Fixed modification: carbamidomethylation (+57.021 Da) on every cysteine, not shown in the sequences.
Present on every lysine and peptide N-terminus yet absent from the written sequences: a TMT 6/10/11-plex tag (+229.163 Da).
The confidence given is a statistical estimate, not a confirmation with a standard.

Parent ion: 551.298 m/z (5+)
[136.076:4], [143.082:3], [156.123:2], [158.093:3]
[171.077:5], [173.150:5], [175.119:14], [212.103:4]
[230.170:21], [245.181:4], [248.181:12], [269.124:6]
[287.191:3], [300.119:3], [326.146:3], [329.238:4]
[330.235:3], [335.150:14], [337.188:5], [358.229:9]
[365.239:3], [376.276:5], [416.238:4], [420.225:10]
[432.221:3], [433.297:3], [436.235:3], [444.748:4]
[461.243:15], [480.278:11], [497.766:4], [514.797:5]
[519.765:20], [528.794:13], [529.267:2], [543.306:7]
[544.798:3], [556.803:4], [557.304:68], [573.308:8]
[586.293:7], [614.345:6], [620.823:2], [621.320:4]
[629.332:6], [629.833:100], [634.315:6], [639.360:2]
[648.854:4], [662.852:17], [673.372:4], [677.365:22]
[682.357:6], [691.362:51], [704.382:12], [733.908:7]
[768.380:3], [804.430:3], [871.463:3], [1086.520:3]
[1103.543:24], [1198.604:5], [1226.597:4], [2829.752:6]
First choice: GAP[Oxidation]GFRGPAGPNGIP[Oxidation]GEKGP[Oxidation]AGER [likely]
Peak annotations:
y1	175.119
y4	432.221
y7²⁺	480.278
y8²⁺	544.798
y9²⁺	573.308
y10²⁺	629.833
y10³⁺	420.225
b1	287.191
b2	358.229
b6²⁺	416.238
b7²⁺	444.748
b9²⁺	528.794
b10²⁺	557.304
b12²⁺	662.852
b13²⁺	691.362
b15²⁺	804.430
y1-NH3	158.093
y10-H2O²⁺	620.823
y10-NH3²⁺	621.320
y11-H2O²⁺	677.365
b7-NH3	871.463
b7-NH3²⁺	436.235
b13-H2O²⁺	682.357
a2	330.235
int P[Oxidation]G-CO	143.082
int P[Oxidation]G	171.077
int PN	212.103
int GPN	269.124
int P[Oxidation]GE	300.119
int GPNG	326.146
tag ion	230.170

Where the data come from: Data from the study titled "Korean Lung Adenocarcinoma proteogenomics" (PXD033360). Sample from Homo sapiens. The sample: material: lung tissue; clinical group: never-smoker lung adenocarcinoma without EGFR or ALK alteration; extract: tryptic peptides, high-pH reversed-phase fraction, global proteome; fraction: 17. Protease used: trypsin. Fragmentation: HCD; instrument: Q Exactive.